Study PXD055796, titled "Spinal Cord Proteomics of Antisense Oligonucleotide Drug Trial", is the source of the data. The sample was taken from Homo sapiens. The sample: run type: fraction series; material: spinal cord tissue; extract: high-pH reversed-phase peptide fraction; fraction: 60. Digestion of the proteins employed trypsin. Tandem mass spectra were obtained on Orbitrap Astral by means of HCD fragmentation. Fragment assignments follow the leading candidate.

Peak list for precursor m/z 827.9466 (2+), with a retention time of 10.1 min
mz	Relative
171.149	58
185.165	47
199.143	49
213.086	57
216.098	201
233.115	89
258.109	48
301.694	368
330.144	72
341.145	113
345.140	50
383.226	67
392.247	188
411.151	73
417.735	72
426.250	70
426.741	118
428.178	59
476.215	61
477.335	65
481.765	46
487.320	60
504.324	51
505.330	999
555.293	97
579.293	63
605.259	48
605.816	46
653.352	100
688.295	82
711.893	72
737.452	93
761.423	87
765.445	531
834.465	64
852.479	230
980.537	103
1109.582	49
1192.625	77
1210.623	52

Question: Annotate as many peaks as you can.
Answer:
171.149 int(VV-CO)
199.143 int(VV)
216.098 int(SQ)
233.115 y2
258.109 int(QE)
345.140 int(SQE)
392.247 b1
476.215 int(PYSQ)
477.335 a2
487.320 b2-H2O
505.330 b2
605.259 int(PYSQE)
737.452 a4
765.445 b4
834.465 b5-H2O
852.479 b5
980.537 b6
1109.582 b7
1192.625 b8-H2O
1210.623 b8

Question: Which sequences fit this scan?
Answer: [TMTpro]-SIPYSQETLVVD
Certainty: 0.99